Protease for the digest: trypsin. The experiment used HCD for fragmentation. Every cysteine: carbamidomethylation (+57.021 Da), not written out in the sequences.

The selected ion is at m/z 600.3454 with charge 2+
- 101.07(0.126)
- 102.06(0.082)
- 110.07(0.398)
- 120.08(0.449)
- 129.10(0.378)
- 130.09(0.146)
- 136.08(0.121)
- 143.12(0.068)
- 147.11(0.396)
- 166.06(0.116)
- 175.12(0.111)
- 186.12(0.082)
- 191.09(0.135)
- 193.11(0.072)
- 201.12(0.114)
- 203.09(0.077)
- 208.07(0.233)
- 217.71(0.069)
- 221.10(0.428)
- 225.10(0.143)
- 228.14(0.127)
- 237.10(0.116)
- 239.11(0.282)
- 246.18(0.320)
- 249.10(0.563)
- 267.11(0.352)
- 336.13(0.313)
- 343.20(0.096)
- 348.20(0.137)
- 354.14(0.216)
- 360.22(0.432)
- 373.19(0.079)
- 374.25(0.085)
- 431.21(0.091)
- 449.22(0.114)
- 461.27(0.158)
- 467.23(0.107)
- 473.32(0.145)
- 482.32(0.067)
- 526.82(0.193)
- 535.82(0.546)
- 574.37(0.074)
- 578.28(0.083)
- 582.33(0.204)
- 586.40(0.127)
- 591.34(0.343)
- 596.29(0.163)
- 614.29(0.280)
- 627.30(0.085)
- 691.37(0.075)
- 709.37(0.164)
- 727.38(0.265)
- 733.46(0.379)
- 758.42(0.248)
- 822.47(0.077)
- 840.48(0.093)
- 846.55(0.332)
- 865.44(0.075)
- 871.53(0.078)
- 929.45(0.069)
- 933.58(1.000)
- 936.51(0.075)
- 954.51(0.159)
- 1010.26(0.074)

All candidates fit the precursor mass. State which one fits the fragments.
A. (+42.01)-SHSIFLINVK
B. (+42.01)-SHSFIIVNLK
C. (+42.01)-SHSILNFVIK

Chosen: A ((+42.01)-SHSIFLINVK). Per candidate, the matched b and y ions number 14 for A, 10 for B and 8 for C.

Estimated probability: 99%
Fragment matches: 147.11 y1; 246.18 y2; 360.22 y3; 586.40 y5; 733.46 y6; 846.55 y7; 933.58 y8; 535.82 y9++; 267.11 b2; 354.14 b3; 467.23 b4; 614.29 b5; 727.38 b6; 954.51 b8; 129.10 y1-H2O; 130.09 y1-NH3; 526.82 y9-H2O++; 249.10 b2-H2O; 336.13 b3-H2O; 449.22 b4-H2O; 596.29 b5-H2O; 709.37 b6-H2O; 102.06 a1; 239.11 a2; 591.34 precursor-H2O++; 201.12 internal SI; 225.10 internal HS; 228.14 internal IN; 348.20 internal SIF; 374.25 internal IFL; 461.27 internal SIFL; 110.07 immonium H; 120.08 immonium F